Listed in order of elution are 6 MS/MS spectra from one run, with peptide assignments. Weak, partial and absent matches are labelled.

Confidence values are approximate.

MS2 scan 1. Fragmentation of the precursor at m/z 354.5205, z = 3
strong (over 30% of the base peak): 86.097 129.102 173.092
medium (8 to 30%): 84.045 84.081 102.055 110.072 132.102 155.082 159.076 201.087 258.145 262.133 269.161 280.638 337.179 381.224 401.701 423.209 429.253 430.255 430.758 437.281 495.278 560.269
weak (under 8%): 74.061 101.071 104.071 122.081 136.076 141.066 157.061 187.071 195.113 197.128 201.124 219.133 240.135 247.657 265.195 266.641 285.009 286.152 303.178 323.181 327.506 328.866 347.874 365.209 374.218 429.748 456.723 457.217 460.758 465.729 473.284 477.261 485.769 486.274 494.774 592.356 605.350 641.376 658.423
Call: REHHIEQL, highly likely
Mods: none; Precursor mass error: -1.6 ppm; Explained intensity: 41%; Organism: Homo sapiens; Stretches of unproven order: R1-E2
Peaks accounted for: 84.045 imm. E-H2O; 86.097 imm. L/I; 101.071 imm. Q; 102.055 imm. E; 110.072 imm. H; 132.102 y1; 280.638 b4 2+; 286.152 b2; 337.179 b5 2+; 401.701 b6 2+; 423.209 b3; 456.723 b7-H2O 2+; 457.217 b7-NH3 2+; 465.729 b7 2+; 560.269 b4

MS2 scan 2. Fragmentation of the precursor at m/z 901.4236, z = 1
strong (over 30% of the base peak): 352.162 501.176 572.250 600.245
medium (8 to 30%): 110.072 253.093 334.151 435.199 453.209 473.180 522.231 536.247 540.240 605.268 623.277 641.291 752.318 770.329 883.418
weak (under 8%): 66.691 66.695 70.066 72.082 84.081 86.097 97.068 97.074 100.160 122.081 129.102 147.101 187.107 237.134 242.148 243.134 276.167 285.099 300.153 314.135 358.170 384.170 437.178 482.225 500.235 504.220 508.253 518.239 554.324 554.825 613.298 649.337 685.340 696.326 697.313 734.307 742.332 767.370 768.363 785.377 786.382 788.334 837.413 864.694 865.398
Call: HDVTSTEL, highly likely
Mods: none; Precursor mass error: -2.8 ppm; Explained intensity: 41%; Organism: Homo sapiens; Stretches of unproven order: H1-D2
Peaks accounted for: 72.082 imm. V; 86.097 imm. L/I; 110.072 imm. H; 243.134 y2-H2O; 253.093 b2; 352.162 b3; 435.199 b4-H2O; 453.209 b4; 522.231 b5-H2O; 540.240 b5; 613.298 a6; 623.277 b6-H2O; 641.291 b6; 649.337 y6; 742.332 a7; 752.318 b7-H2O; 770.329 b7; 883.418 p-H2O

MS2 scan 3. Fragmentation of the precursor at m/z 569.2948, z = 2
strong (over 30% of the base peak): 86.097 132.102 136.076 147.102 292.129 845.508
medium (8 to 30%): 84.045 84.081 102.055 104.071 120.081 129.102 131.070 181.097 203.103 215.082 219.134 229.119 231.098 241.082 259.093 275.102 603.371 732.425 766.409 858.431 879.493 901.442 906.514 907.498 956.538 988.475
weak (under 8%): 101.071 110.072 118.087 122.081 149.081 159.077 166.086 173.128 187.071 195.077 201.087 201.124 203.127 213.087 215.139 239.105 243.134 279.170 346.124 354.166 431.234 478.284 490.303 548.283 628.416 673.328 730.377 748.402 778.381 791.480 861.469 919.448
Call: EELYRLDSL, highly likely
Mods: none; Precursor mass error: +3.2 ppm; Explained intensity: 48%; Organism: Homo sapiens; Stretches of unproven order: Y4-D7
Peaks accounted for: 84.045 imm. E-H2O; 86.097 imm. L/I; 102.055 a1; 132.102 y1; 136.076 imm. Y; 201.124 y2-H2O; 215.139 EL-CO internal; 219.134 y2; 229.119 LD internal; 231.098 a2; 241.082 b2-H2O; 243.134 EL internal; 259.093 b2; 354.166 b3-H2O; 548.283 YRLD internal; 673.328 b5-H2O; 748.402 y6-H2O; 766.409 y6; 879.493 y7; 901.442 b7-H2O; 919.448 b7; 988.475 b8-H2O

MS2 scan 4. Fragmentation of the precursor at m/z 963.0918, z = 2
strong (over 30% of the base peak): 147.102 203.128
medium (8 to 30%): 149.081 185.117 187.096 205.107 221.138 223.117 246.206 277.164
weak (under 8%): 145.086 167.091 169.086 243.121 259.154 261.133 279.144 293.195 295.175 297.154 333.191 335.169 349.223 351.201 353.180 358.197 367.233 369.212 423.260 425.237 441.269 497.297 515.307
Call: unassigned

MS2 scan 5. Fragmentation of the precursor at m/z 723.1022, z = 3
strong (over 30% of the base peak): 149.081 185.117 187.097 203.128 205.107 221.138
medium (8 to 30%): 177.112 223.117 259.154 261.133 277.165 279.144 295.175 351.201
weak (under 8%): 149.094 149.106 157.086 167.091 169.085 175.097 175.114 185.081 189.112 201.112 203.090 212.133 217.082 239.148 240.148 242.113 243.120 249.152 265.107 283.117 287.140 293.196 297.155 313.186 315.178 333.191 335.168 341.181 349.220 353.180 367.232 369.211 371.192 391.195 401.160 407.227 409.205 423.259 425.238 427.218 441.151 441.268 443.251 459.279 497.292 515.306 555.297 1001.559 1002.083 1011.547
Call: unassigned

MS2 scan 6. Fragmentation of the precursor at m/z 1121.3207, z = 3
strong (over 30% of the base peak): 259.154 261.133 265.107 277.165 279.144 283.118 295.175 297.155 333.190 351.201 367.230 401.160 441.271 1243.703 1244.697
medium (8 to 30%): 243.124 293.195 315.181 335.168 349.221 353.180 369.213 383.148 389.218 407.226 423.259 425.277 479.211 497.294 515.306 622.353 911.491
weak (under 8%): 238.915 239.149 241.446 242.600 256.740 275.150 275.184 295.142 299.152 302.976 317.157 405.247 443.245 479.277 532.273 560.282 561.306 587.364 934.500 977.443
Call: unknown

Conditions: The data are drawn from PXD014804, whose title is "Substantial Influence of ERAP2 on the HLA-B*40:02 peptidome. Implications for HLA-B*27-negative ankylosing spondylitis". The sample originates from Homo sapiens. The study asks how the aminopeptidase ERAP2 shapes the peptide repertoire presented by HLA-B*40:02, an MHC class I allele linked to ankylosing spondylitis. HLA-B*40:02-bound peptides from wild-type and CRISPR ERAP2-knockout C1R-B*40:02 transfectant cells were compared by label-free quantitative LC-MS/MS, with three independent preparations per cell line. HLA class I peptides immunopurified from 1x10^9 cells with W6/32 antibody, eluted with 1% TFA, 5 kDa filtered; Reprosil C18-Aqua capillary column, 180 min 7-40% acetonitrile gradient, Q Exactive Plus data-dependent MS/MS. Sample preparation did not include digestion with a protease. Spectra were acquired by HCD fragmentation.